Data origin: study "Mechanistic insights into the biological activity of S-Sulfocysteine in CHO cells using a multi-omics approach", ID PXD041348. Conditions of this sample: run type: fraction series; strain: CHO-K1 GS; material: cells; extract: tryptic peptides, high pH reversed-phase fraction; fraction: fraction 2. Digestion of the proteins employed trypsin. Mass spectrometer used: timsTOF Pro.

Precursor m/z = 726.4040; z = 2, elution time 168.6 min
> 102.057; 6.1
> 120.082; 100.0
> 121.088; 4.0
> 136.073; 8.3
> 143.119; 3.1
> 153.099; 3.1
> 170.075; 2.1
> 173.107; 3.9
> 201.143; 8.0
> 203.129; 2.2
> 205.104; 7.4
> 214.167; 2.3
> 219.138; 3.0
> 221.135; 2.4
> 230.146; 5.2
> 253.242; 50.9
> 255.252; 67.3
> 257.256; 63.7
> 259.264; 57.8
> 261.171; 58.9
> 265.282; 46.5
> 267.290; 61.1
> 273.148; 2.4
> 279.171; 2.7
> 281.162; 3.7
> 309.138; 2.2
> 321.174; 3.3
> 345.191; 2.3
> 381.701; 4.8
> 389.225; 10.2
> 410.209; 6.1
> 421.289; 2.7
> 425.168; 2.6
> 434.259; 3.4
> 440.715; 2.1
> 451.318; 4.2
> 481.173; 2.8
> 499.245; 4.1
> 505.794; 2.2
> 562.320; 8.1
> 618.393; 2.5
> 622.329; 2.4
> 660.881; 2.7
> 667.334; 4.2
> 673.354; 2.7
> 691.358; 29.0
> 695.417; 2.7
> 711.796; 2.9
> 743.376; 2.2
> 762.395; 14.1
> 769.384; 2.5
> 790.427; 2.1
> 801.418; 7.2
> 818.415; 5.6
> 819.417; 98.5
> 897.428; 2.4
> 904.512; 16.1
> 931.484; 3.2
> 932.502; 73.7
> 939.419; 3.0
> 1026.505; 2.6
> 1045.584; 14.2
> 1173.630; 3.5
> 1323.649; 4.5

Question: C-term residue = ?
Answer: It is leucine or isoleucine (L/I).

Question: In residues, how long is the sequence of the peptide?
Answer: Peptide length = 10 residues.

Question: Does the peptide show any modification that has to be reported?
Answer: Yes, this peptide carries a TMTpro tag on the N-terminus.

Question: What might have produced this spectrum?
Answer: [TMTpro]-EQEAGLLQFL
Estimated probability: 99%
Next best: none close

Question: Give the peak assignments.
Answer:
imm. F: 120.082
y2: 279.171
b1: 434.259
b2: 562.320
b3-H2O: 673.354
b3: 691.358
b4: 762.395
b5: 819.417
a6: 904.512
b6: 932.502
b7: 1045.584